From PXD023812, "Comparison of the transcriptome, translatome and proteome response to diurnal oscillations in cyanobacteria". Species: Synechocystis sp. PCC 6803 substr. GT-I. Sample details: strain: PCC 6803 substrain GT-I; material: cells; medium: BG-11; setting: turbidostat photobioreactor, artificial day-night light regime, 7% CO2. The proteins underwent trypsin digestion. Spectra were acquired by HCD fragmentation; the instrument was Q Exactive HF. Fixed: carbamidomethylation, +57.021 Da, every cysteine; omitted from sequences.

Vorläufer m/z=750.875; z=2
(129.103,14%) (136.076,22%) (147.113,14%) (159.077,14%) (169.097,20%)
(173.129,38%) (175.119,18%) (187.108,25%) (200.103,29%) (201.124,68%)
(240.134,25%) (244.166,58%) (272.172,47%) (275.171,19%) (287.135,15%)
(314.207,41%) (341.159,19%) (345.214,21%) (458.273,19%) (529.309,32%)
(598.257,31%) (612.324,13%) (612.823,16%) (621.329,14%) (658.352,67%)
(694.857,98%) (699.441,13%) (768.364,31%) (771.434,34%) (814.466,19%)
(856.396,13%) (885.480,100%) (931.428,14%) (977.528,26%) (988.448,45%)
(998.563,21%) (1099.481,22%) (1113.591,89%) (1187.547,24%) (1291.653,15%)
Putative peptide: SLLAQGYGIGAEHAN
Match confidence: 0.99
Molecular formula: C65H101N19O22
Share of listed intensity explained: 36%
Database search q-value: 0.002
Peak annotations:
(129.103,14%)(?) (136.076,22%)(immonium Y) (147.113,14%)(?) (159.077,14%)(?) (169.097,20%)(?)
(173.129,38%)(a2) (175.119,18%)(?) (187.108,25%)(?) (200.103,29%)(?) (201.124,68%)(b2)
(240.134,25%)(?) (244.166,58%)(?) (272.172,47%)(?) (275.171,19%)(?) (287.135,15%)(?)
(314.207,41%)(b3) (341.159,19%)(y3) (345.214,21%)(?) (458.273,19%)(?) (529.309,32%)(?)
(598.257,31%)(y6) (612.324,13%)(?) (612.823,16%)(?) (621.329,14%)(?) (658.352,67%)(?)
(694.857,98%)(?) (699.441,13%)(?) (768.364,31%)(y8) (771.434,34%)(?) (814.466,19%)(?)
(856.396,13%)(?) (885.480,100%)(b9-H2O) (931.428,14%)(y9) (977.528,26%)(?) (988.448,45%)(y10)
(998.563,21%)(?) (1099.481,22%)(y11-NH3) (1113.591,89%)(?) (1187.547,24%)(y12) (1291.653,15%)(?)